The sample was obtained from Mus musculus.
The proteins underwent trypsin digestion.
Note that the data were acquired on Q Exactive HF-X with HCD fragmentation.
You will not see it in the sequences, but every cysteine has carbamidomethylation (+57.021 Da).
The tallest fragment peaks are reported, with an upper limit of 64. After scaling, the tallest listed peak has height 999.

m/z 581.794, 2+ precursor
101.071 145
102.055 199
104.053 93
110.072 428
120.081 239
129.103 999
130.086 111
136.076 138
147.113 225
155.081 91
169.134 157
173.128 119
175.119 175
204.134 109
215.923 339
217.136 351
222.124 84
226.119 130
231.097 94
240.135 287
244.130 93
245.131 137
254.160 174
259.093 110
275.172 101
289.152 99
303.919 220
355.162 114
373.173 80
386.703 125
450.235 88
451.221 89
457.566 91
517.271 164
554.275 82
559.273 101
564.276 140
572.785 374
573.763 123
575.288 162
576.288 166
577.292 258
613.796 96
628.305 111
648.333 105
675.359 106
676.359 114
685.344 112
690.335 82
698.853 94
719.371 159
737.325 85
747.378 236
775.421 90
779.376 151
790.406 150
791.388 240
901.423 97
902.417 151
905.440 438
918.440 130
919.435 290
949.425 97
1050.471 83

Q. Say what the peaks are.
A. y1-H2O 129.103 | y9 905.440 | p-H2O++ 572.785 | b2-H2O 240.135 | y1 147.113 | a1 102.055 | y10++ 517.271 | y7 719.371 | y8 790.406 | y8-H2O++ 386.703 | b3-H2O 355.162 | y1-NH3 130.086 | y6 648.333 | y3 275.172 | M immonium 104.053 | b3 373.173

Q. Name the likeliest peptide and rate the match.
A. EKDAAEMLGAK (confidence 99%)

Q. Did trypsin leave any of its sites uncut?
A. Yes; the enzyme missed 1, after K2.

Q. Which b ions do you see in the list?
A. b3.

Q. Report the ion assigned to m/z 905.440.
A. The peak at m/z 905.440 is y9: the last 9 residues (DAAEMLGAK), charge 1+.